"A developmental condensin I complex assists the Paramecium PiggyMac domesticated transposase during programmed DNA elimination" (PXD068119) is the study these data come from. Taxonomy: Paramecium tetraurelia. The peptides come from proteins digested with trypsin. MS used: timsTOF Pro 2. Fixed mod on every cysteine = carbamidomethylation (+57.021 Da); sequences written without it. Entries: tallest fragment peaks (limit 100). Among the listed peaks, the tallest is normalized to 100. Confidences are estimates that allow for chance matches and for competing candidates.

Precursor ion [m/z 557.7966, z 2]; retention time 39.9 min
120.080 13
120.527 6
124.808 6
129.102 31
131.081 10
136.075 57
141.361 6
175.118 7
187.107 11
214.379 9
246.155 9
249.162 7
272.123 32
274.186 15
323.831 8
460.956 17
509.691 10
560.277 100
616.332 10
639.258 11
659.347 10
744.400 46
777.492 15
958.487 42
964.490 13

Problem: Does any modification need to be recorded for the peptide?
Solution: No, none.

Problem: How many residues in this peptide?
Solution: 10 amino acid residues.

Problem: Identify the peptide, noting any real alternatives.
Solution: {"GVDVQNLDVR": "99%"}

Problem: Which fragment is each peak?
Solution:
129.102,a2
175.118,y1
272.123,b3
274.186,y2
616.332,y5
744.400,y6
958.487,y8

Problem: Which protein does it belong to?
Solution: ER membrane protein complex subunit 3 (GSPATT00004849001, A0BIV9), residues 164 to 173; it is shared, with other genes numbering 1.

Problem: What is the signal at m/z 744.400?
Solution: m/z 744.400, ion y6, the last 6 residues (QNLDVR), charge 1+.